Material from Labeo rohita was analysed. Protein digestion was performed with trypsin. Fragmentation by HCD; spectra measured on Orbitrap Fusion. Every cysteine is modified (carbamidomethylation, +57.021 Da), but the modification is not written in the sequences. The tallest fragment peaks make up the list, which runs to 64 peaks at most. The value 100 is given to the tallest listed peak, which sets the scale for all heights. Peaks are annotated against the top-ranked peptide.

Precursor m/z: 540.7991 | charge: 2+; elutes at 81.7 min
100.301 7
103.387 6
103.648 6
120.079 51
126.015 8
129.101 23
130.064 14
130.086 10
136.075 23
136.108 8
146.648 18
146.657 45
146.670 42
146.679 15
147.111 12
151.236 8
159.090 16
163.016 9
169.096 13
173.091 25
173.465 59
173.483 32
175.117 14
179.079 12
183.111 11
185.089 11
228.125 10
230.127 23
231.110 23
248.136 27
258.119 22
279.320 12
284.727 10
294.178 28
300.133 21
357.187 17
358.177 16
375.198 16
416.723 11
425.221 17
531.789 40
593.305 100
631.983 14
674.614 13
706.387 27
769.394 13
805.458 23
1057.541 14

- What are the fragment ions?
  y1 +K at 147.111, y2 +F at 294.178, y3 +M at 425.221, y5 +PA at 593.305, y6 +I at 706.387, y7 +V at 805.458, b3 +QFV at 375.198, y1-H2O at 129.101, y1-NH3 at 130.086, b2-H2O at 258.119, b3-H2O at 357.187, b3-NH3 at 358.177, b7-H2O at 769.394, a2 at 248.136, parent-H2O²⁺ at 531.789, int. PA at 169.096, int. PAM at 300.133, F immonium at 120.079

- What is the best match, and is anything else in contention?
  QFVIPAMFK
Estimated confidence: 99%

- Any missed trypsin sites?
  There are none.

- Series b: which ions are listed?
  b3.

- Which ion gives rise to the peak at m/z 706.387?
  m/z 706.387 is due to y6, that is, the last 6 residues (IPAMFK), charge 1+.